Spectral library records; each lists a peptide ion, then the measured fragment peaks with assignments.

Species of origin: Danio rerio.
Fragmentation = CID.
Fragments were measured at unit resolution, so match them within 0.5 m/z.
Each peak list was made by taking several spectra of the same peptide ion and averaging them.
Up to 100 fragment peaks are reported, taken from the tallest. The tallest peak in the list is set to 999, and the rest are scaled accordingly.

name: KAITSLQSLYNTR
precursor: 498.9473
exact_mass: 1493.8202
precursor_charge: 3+
peakList:
  277.0: 41
  293.8: 27
  311.0: 28
  313.2: 29  # b3
  328.8: 24
  329.2: 40
  333.6: 37
  371.2: 26
  371.6: 58
  372.2: 57
  377.2: 52
  385.6: 22
  390.2: 159  # y3
  391.2: 29  # y3 13C
  397.2: 39
  397.8: 30
  405.6: 32
  406.4: 26
  406.8: 33
  414.2: 44  # b4
  415.2: 50
  415.8: 27
  430.2: 42
  432.2: 33
  432.8: 32
  441.2: 45
  441.8: 40
  444.8: 22
  445.2: 24
  448.8: 106
  449.2: 61
  449.8: 25
  451.2: 40
  453.8: 62
  454.4: 37
  454.8: 35
  457.2: 34
  457.8: 176
  458.2: 80
  458.8: 52
  459.4: 28
  462.8: 374  # b9-H2O(2+)
  463.4: 153
  463.8: 51
  464.2: 54
  469.8: 30
  471.8: 385  # b9(2+)
  472.2: 137
  472.8: 61
  473.4: 46
  474.8: 29
  475.8: 32
  476.8: 27
  478.0: 36
  481.4: 37
  482.0: 27
  482.8: 21
  483.4: 30
  485.4: 33
  486.2: 29
  486.6: 35
  487.2: 168
  487.6: 191
  488.0: 97
  488.8: 54
  489.6: 32
  490.2: 51
  490.8: 48
  491.2: 51
  492.2: 40
  493.0: 999  # parent-H2O(3+)
  494.8: 38
  535.2: 49
  536.2: 31
  539.2: 37
  544.4: 44
  553.2: 768  # y4
  554.2: 241  # y4 13C
  555.2: 65
  556.0: 23
  596.4: 34
  601.6: 24
  606.8: 39
  612.2: 22
  614.4: 113  # b6
  615.4: 46  # b6 13C
  666.4: 49  # y5
  667.4: 28  # y5 13C
  668.2: 22
  719.4: 34
  742.4: 63  # b7
  743.6: 26  # b7 13C
  753.4: 107  # y6
  754.4: 45  # y6 13C
  796.4: 28
  811.4: 31
  814.4: 38
  829.4: 52  # b8
  830.4: 30  # b8 13C
  942.4: 30
Certainty: firm, 99%

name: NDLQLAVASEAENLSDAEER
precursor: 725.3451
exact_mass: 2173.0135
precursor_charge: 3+
peakList:
  304.0: 237  # y2
  343.2: 154  # b3
  433.2: 318  # y3
  471.2: 152  # b4
  504.2: 286  # y4
  567.2: 172  # y10(2+) or b5-NH3
  584.4: 174  # b5
  602.2: 139  # y5-NH3
  619.2: 519  # y5
  621.4: 143  # b12(2+)
  638.4: 124
  644.4: 134
  655.4: 332  # b6
  666.8: 162
  675.4: 289  # y12(2+)
  675.8: 232
  688.4: 155
  701.8: 198
  702.4: 247
  706.4: 943  # y6
  708.0: 163
  710.8: 999  # y13(2+)
  711.4: 554
  713.6: 215
  714.0: 242
  715.4: 171
  719.4: 509  # parent-H2O(3+)
  719.8: 386
  734.8: 389  # b14(2+)
  735.4: 391
  737.4: 264  # b7-NH3
  751.8: 157
  754.4: 784  # b7
  756.4: 144
  760.4: 284  # y14(2+)
  778.4: 480  # b15(2+)
  778.8: 353
  795.8: 188  # y15(2+)
  808.4: 157  # b8-NH3
  814.4: 142
  819.4: 159  # y7
  825.4: 244  # b8
  827.4: 142
  836.0: 190  # b16(2+)
  852.4: 182  # y16(2+)
  871.4: 333  # b17(2+)
  872.0: 235
  916.4: 189  # y17(2+) or y8-NH3
  917.4: 190
  933.4: 177  # y8
  936.0: 265  # b18(2+)
  936.4: 211
  973.0: 156  # y18(2+)
  1000.4: 194  # b19(2+)
Certainty: firm, 99%

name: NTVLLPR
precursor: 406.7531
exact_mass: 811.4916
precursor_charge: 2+
peakList:
  171.0: 16
  188.0: 38  # a2
  198.8: 19
  212.8: 17
  216.0: 170  # b2
  217.0: 27
  263.2: 29
  269.0: 36
  271.2: 16
  272.2: 52  # y2
  272.6: 23
  286.6: 26
  287.2: 51  # a3
  294.0: 34
  295.0: 15
  296.6: 27
  297.2: 54  # b3-H2O
  299.4: 11
  302.6: 18
  314.2: 14
  314.6: 42
  315.2: 151  # b3
  316.2: 22
  348.6: 19
  362.0: 22
  364.0: 14
  382.2: 21
  385.2: 84  # y3
  389.2: 26
  389.8: 11
  391.4: 31
  395.6: 23
  396.2: 92
  396.8: 97
  397.2: 28
  397.8: 999  # parent-H2O(2+)
  398.2: 636
  398.8: 74
  399.2: 48
  399.8: 33
  400.2: 17
  401.4: 75
  401.8: 50
  402.2: 31
  410.2: 17
  428.2: 73  # b4
  429.2: 15  # b4 13C
  442.4: 15
  475.2: 12
  479.4: 13
  487.6: 15
  494.6: 61
  498.4: 540  # y4
  499.4: 151  # y4 13C
  500.4: 46
  508.8: 68
  509.4: 36
  510.4: 14
  524.8: 35
  541.4: 20
  544.2: 19
  558.4: 26
  561.4: 17
  590.2: 14
  597.4: 319  # y5
  598.4: 100  # y5 13C
  599.2: 16
  602.4: 16
  674.4: 12
Certainty: good, 85%

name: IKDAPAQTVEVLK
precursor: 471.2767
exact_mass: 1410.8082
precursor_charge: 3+
peakList:
  242.2: 10
  297.2: 12
  298.8: 11
  307.2: 10
  314.2: 12
  315.2: 14
  344.8: 15
  348.8: 10
  354.2: 14
  362.8: 48  # b7(2+)
  363.8: 11
  399.8: 16
  400.8: 10
  401.4: 13
  404.4: 13
  404.8: 11
  408.8: 18
  409.4: 11
  410.4: 13
  412.2: 13
  413.4: 14
  413.8: 11
  428.4: 12
  448.8: 10
  449.4: 10
  450.0: 23
  454.0: 12
  454.4: 11
  458.8: 14
  459.8: 163
  460.2: 118
  462.2: 12
  463.0: 15
  464.2: 11
  465.4: 999  # parent-H2O(3+)
  483.8: 15
  484.4: 14
  488.4: 25  # y4
  489.4: 11
  492.8: 19
  493.4: 14
  576.8: 16
  577.4: 15
  577.8: 10
  585.8: 11
  587.4: 29  # y5
  588.4: 12  # y5 13C
  596.4: 20  # b6
  624.4: 12
  633.4: 15
  633.8: 11
  650.0: 10
  650.4: 10
  687.4: 33
  688.4: 71  # y6
  689.4: 27  # y6 13C
  690.4: 10
  724.4: 12
Certainty: firm, 99%